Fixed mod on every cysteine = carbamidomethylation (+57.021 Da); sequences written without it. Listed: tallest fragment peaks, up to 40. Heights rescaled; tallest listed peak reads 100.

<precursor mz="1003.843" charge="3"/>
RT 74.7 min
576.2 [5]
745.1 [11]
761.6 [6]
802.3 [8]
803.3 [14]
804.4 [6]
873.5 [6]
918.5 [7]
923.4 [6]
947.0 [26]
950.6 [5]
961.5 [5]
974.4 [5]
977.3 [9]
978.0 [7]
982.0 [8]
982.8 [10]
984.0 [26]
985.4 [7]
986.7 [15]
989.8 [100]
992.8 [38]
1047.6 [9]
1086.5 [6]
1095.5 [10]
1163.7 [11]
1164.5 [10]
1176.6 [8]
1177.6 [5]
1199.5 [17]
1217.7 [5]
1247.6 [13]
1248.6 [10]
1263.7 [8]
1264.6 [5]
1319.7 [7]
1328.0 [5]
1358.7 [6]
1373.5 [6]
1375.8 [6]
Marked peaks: 576.2 (y5), 745.1 (y13^2), 761.6 (b13^2), 802.3 (y14^2), 803.3 (y7 or b7-H2O), 918.5 (y8), 947.0 (y25^3), 982.0 (b17^2), 1047.6 (y9), 1163.7 (y20^2), 1176.6 (y10), 1177.6 (y10 isotope), 1199.5 (y21^2), 1217.7 (b21^2), 1247.6 (y11), 1248.6 (y11 isotope), 1263.7 (y22^2 or a11), 1358.7 (y12-NH3)
Top candidate: [Carbamyl]-KALQEAHQQTLDDLQAEEDKVNTLTK (confidence 0.70); else K[Carbamyl]ALQEAHQQTLDDLQAEEDKVNTLTK (confidence 0.10); else none of these (confidence 0.20)
Positional isomers that this scan does not fully resolve.

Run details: Sample source (organism): Mus musculus. Sample conditions: strain: C57BL/6J; material: soleus muscle; treatment: hindlimb unloading. The enzyme used for digestion was trypsin. Measured on LTQ Orbitrap Elite. MS2 resolution: low (0.5 m/z tolerance).